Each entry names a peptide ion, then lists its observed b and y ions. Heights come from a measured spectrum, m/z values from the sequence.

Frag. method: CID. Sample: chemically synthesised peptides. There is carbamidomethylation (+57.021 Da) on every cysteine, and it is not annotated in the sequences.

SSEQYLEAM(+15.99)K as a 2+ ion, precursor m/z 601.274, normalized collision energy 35
[175.071, 13] = b2,
[294.148, 96] = y2,
[304.114, 60] = b3,
[304.160, 60] = y5^2,
[365.185, 455] = y3,
[385.691, 5] = y6^2,
[432.173, 173] = b4,
[449.721, 39] = y7^2,
[494.228, 999] = y4,
[514.242, 282] = y8^2,
[557.758, 57] = y9^2,
[595.236, 47] = b5,
[607.312, 241] = y5,
[708.320, 407] = b6,
[770.375, 649] = y6,
[837.362, 269] = b7,
[898.434, 390] = y7,
[908.400, 80] = b8,
[1027.476, 125] = y8,
[1055.435, 236] = b9,
[1114.509, 2] = y9

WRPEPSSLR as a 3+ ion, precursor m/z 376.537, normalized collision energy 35
[144.605, 3] = y2^2,
[172.097, 8] = b2^2,
[175.119, 134] = y1,
[188.121, 18] = y3^2,
[231.637, 5] = y4^2,
[280.164, 999] = y5^2,
[285.145, 560] = b4^2,
[288.203, 80] = y2,
[333.672, 346] = b5^2,
[343.188, 225] = b2,
[375.235, 24] = y3,
[377.188, 5] = b6^2,
[393.211, 268] = y7^2,
[420.704, 30] = b7^2,
[440.240, 14] = b3,
[462.267, 390] = y4,
[471.262, 158] = y8^2,
[477.246, 16] = b8^2,
[559.320, 349] = y5,
[569.283, 604] = b4,
[666.336, 5] = b5,
[688.362, 31] = y6,
[753.368, 9] = b6,
[785.415, 1] = y7,
[840.400, 2] = b7

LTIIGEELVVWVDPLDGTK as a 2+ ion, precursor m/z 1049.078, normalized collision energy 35
[305.182, 13] = y3,
[328.223, 10] = b3,
[420.209, 14] = y4,
[441.307, 14] = b4,
[498.329, 8] = b5,
[533.293, 20] = y5,
[565.298, 9] = y10^2,
[627.371, 29] = b6,
[630.346, 300] = y6,
[671.374, 7] = y12^2,
[745.373, 438] = y7,
[756.414, 36] = b7,
[800.417, 22] = y14^2,
[828.928, 14] = y15^2,
[844.441, 284] = y8,
[869.498, 39] = b8,
[885.470, 32] = y16^2,
[968.566, 137] = b9,
[992.536, 79] = y18^2,
[1030.520, 999] = y9,
[1067.635, 98] = b10,
[1129.589, 380] = y10,
[1228.657, 186] = y11,
[1253.714, 129] = b11,
[1341.741, 36] = y12,
[1352.782, 206] = b12,
[1467.809, 74] = b13,
[1470.784, 41] = y13,
[1564.862, 3] = b14,
[1599.826, 18] = y14,
[1656.848, 33] = y15,
[1677.946, 8] = b15,
[1769.932, 4] = y16,
[1951.042, 23] = b18

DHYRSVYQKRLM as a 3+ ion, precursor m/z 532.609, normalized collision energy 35
[150.058, 1] = y1,
[210.125, 2] = y3^2,
[253.093, 279] = b2,
[263.142, 16] = y2,
[274.173, 15] = y4^2,
[286.632, 32] = b4^2,
[330.148, 84] = b5^2,
[338.202, 14] = y5^2,
[379.683, 166] = b6^2,
[416.156, 55] = b3,
[419.243, 244] = y3,
[419.734, 244] = y6^2,
[461.214, 189] = b7^2,
[469.268, 13] = y7^2,
[512.784, 83] = y8^2,
[525.244, 81] = b8^2,
[547.338, 315] = y4,
[572.258, 25] = b4,
[589.291, 33] = b9^2,
[590.835, 189] = y9^2,
[659.290, 128] = b5,
[667.342, 83] = b10^2,
[672.366, 999] = y10^2,
[675.397, 373] = y5,
[723.884, 147] = b11^2,
[758.358, 148] = b6,
[838.460, 206] = y6,
[921.421, 66] = b7,
[937.529, 11] = y7,
[1024.561, 13] = y8,
[1049.480, 24] = b8,
[1177.575, 1] = b9

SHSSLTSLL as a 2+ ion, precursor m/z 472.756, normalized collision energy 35
[132.102, 1] = y1,
[200.085, 2] = b4^2,
[225.098, 6] = b2,
[245.186, 66] = y2,
[307.151, 1] = b6^2,
[312.130, 2] = b3,
[332.218, 66] = y3,
[350.667, 21] = b7^2,
[407.209, 999] = b8^2,
[429.240, 5] = y8^2,
[433.266, 63] = y4,
[512.246, 52] = b5,
[546.350, 5] = y5,
[613.294, 99] = b6,
[633.382, 2] = y6,
[700.326, 180] = b7,
[720.414, 4] = y7,
[813.410, 472] = b8

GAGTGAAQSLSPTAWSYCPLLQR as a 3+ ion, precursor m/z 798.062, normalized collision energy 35
[265.176, 6] = y4^2,
[287.135, 25] = b4,
[303.178, 49] = y2,
[344.156, 38] = b5,
[415.194, 25] = b6,
[416.262, 72] = y3,
[475.250, 153] = y7^2,
[486.231, 51] = b7,
[518.766, 101] = y8^2,
[529.346, 89] = y4,
[611.805, 232] = y9^2,
[614.289, 167] = b8,
[626.398, 326] = y5,
[647.324, 93] = y10^2,
[697.848, 284] = y11^2,
[701.321, 281] = b9,
[746.374, 476] = y12^2,
[786.429, 937] = y6,
[789.890, 999] = y13^2,
[814.405, 190] = b10,
[846.432, 58] = y14^2,
[901.437, 133] = b11,
[949.492, 300] = y7,
[953.978, 146] = y16^2,
[989.496, 172] = y17^2,
[998.490, 97] = b12,
[1025.015, 171] = y18^2,
[1036.524, 401] = y8,
[1053.526, 77] = y19^2,
[1099.538, 79] = b13,
[1104.049, 138] = y20^2,
[1132.560, 140] = y21^2,
[1170.575, 228] = b14,
[1222.604, 90] = y9,
[1293.641, 45] = y10,
[1356.654, 66] = b15,
[1394.688, 6] = y11,
[1443.686, 72] = b16,
[1491.741, 11] = y12,
[1578.773, 10] = y13,
[1606.750, 13] = b17